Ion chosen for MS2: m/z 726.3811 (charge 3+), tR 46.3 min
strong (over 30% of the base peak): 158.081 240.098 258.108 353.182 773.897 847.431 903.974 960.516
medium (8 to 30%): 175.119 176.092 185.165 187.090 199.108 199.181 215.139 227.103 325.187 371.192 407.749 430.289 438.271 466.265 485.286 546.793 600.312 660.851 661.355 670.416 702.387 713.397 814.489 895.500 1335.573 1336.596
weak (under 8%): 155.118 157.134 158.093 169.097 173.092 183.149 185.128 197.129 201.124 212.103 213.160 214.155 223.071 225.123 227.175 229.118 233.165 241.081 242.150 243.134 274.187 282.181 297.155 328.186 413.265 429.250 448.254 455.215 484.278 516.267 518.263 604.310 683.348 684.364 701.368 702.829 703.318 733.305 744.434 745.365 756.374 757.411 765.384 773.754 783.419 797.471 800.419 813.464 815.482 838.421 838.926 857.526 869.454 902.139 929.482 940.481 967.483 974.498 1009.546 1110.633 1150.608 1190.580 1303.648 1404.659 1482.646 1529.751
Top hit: EQIIFPEIDYDK[+42.0106]VDRVR (90%)
Precursor mass error: +2.3 ppm | Matched intensity: 62% | Backbone bonds with an ion: 11 of 16 | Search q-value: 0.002 | Measured neutral mass: 2176.121 Da | Order not shown by the fragments: E1-Q2, P6-E7, Y10-D11, K12-D14
Peak assignments:
773.90 y12²⁺
847.43 y13²⁺
903.97 y14²⁺
353.18 b3-H2O
258.11 b2
240.10 b2-H2O
960.52 y15²⁺
371.19 b3
175.12 y1
546.79 y8²⁺
227.10 internal PE
466.27 b4-H2O
814.49 y6
199.18 internal II-CO
430.29 y3
215.14 internal EI-CO
661.36 y10²⁺ 13C
660.85 y10²⁺
407.75 y6²⁺
199.11 internal PE-CO
455.22 internal PEID
765.38 y12-NH3²⁺
241.08 b2-NH3
214.16 internal QI-CO
227.18 internal II
201.12 internal ID-CO
229.12 internal ID
838.93 y13-NH3²⁺
243.13 internal EI
242.15 internal QI
1190.58 y9-NH3
225.12 internal EI-H2O
604.31 y9²⁺
797.47 y6-NH3
274.19 y2
1529.75 y12-NH3
733.31 internal PEIDYD
413.27 y3-NH3
158.09 y1-NH3
838.42 y13-H2O²⁺
484.28 b4

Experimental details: Recorded for this sample: method: data-dependent acquisition. Peptides were generated by digestion with trypsin. Peptide fragmentation: HCD.